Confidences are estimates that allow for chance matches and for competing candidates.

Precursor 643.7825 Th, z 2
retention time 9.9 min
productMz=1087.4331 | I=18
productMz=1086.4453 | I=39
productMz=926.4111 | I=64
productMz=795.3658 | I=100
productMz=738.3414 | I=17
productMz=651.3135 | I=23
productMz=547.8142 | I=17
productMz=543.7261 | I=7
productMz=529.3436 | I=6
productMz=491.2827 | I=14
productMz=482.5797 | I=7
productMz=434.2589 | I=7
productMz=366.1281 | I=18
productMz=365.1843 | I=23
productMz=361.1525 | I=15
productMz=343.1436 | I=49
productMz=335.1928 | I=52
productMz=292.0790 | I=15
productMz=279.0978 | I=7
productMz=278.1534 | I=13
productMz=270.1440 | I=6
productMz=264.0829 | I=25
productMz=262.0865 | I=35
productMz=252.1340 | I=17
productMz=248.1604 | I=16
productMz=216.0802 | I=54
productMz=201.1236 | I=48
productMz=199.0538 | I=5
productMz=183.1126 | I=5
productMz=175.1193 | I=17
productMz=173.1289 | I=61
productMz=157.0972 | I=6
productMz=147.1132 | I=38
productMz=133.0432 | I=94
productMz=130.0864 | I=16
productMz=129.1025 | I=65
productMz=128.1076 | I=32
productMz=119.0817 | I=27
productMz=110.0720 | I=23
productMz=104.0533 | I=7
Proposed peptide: VTC[Carbamidomethyl]MGSC[Carbamidomethyl]GVSTK
ID confidence: 99%
Modified residues: carbamidomethylation on C3 and carbamidomethylation on C7
Molecular formula: C49H87N15O19S3
Explained intensity: 74%
Bond coverage: 10 of 11
Organism: Mus musculus
Precursor neutral mass: 1285.550 Da
Order not fixed by the main ion series: V1-T2
Peak assignments:
productMz=1087.4331 | I=18 | ann=?
productMz=1086.4453 | I=39 | ann=y10
productMz=926.4111 | I=64 | ann=y9
productMz=795.3658 | I=100 | ann=y8
productMz=738.3414 | I=17 | ann=y7
productMz=651.3135 | I=23 | ann=y6
productMz=547.8142 | I=17 | ann=?
productMz=543.7261 | I=7 | ann=y10++
productMz=529.3436 | I=6 | ann=?
productMz=491.2827 | I=14 | ann=y5
productMz=482.5797 | I=7 | ann=?
productMz=434.2589 | I=7 | ann=y4
productMz=366.1281 | I=18 | ann=?
productMz=365.1843 | I=23 | ann=?
productMz=361.1525 | I=15 | ann=b3
productMz=343.1436 | I=49 | ann=b3-H2O
productMz=335.1928 | I=52 | ann=y3
productMz=292.0790 | I=15 | ann=internal C[Carbamidomethyl]M
productMz=279.0978 | I=7 | ann=?
productMz=278.1534 | I=13 | ann=?
productMz=270.1440 | I=6 | ann=?
productMz=264.0829 | I=25 | ann=internal C[Carbamidomethyl]M-CO
productMz=262.0865 | I=35 | ann=internal TC[Carbamidomethyl]
productMz=252.1340 | I=17 | ann=?
productMz=248.1604 | I=16 | ann=y2
productMz=216.0802 | I=54 | ann=?
productMz=201.1236 | I=48 | ann=b2
productMz=199.0538 | I=5 | ann=?
productMz=183.1126 | I=5 | ann=b2-H2O
productMz=175.1193 | I=17 | ann=?
productMz=173.1289 | I=61 | ann=a2
productMz=157.0972 | I=6 | ann=internal GV
productMz=147.1132 | I=38 | ann=y1
productMz=133.0432 | I=94 | ann=C(cam) immonium
productMz=130.0864 | I=16 | ann=y1-NH3
productMz=129.1025 | I=65 | ann=y1-H2O
productMz=128.1076 | I=32 | ann=?
productMz=119.0817 | I=27 | ann=?
productMz=110.0720 | I=23 | ann=?
productMz=104.0533 | I=7 | ann=M immonium

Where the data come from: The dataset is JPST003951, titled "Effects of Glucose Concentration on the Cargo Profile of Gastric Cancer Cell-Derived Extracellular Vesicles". Species: Mus musculus. The enzyme used for digestion was trypsin. The peptides were measured on Q Exactive.